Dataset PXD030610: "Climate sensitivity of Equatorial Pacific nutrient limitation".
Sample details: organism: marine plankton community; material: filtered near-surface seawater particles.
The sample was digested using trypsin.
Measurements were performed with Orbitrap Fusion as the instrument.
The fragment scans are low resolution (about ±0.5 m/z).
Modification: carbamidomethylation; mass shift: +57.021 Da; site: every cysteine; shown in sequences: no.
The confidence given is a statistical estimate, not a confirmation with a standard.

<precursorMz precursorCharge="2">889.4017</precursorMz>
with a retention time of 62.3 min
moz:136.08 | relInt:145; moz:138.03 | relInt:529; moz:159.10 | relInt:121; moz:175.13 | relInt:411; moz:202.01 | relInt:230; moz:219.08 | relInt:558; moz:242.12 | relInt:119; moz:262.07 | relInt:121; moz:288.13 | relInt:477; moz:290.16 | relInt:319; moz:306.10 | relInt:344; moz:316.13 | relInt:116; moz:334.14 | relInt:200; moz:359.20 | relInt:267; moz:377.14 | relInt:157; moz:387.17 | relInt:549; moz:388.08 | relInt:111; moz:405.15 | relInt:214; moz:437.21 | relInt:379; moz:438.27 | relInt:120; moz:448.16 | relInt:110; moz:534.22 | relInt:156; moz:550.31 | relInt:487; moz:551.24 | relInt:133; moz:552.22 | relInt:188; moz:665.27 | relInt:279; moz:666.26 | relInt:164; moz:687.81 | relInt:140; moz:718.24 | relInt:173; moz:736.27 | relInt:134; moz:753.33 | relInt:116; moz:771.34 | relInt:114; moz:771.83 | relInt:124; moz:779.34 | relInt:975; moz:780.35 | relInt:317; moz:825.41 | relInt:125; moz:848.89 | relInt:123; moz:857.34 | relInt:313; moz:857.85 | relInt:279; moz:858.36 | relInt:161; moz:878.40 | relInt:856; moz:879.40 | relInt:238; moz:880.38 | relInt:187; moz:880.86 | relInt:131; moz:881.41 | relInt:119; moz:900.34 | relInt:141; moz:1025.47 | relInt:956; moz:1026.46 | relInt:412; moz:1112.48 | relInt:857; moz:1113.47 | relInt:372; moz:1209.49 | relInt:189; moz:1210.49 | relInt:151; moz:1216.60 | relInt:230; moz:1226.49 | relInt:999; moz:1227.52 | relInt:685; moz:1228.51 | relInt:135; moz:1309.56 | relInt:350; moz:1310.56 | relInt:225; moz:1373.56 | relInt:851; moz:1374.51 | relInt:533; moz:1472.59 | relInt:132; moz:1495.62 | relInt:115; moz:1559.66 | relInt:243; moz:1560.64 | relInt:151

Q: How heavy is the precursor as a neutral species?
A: From (m/z − 1.00728) × 2 we get 1776.789 Da.

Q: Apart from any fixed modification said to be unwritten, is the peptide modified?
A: Yes, this peptide carries oxidation on M2 and oxidation on M5.

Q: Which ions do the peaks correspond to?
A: 175.13 [y1], 550.31 [y4], 665.27 [y5], 779.34 [y6], 878.40 [y7], 1025.47 [y8], 1112.48 [y9], 1226.49 [y10], 1373.56 [y11], 687.81 [y11^2], 405.15 [b4], 552.22 [b5], 666.26 [b6], 753.33 [b7], 900.34 [b8], 1228.51 [b11], 1209.49 [y10-17], 387.17 [b4-18], 534.22 [b5-18], 736.27 [b7-17], 1309.56 [b12-18], 377.14 [a4], 388.08 [b4-18 isotope], 551.24 [y4 isotope], 780.35 [y6 isotope], 879.40 [y7 isotope], 1026.46 [y8 isotope], 1227.52 [y10 isotope], 1374.51 [y11 isotope]

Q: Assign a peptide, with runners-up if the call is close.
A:
1. GM[Oxidation]SIM[Oxidation]NSFVNDVFER - confident

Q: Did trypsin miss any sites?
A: No missed cleavages.

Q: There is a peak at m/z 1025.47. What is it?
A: The peak at m/z 1025.47 comes from y8, that is, the last 8 residues (FVNDVFER), charge 1+.

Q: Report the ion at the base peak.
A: It is y10 at m/z 1226.49: the last 10 residues (NSFVNDVFER), charge 1+.

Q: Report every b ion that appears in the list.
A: b4, b5, b6, b7, b8 and b11.